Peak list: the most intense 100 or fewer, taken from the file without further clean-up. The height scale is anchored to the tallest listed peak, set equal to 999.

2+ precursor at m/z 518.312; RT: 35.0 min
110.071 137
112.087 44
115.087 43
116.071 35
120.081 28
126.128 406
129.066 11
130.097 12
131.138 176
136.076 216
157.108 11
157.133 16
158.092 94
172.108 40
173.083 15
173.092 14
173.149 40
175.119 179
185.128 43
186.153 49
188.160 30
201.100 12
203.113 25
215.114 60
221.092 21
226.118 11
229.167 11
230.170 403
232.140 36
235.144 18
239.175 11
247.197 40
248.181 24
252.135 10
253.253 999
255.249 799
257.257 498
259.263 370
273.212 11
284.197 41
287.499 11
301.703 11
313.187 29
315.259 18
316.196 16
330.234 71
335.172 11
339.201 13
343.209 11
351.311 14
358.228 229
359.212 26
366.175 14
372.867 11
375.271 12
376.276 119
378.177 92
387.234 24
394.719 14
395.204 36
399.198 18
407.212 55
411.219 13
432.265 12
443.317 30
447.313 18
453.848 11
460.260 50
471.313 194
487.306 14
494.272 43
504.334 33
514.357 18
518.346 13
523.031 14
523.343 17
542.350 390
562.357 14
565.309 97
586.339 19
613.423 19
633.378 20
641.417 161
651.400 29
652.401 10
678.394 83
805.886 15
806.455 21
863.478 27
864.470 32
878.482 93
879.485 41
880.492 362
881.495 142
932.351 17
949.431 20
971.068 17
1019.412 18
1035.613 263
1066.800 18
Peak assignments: 175.119: y1 +R | 232.140: y2 +G | 395.204: y3 +Y | 494.272: y4 +V | 565.309: y5 +A | 678.394: y6 +L | 358.228: b1 +[TMT6plex]-Q | 471.313: b2 +L | 542.350: b3 +A | 641.417: b4 +V | 157.108: y1-H2O | 158.092: y1-NH3 | 215.114: y2-NH3 | 378.177: y3-NH3 | 330.234: a1 | 443.317: a2 | 514.357: a3 | 613.423: a4 | 1035.613: precursor | 284.197: int(LAV) | 112.087: Imm-R-NH3 | 136.076: Imm-Y | 230.170: intact tag | 126.128: tag reporter | 131.138: tag reporter
Peptide matches:
1. [TMT6plex]-QLAVYGR (0.99)
Modified residues: a TMT 6/10/11-plex tag on the N-terminus
Theoretical neutral mass: 1034.6076 Da
Intensity explained: 41%
Bonds covered: 6 of 6
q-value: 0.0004

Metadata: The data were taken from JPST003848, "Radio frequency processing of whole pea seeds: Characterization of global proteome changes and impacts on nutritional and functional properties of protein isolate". The sample derives from Lathyrus oleraceus subsp. oleraceus. The sample: material: seed protein isolate. The protease used was trypsin. Mass spectrometer used: Q Exactive.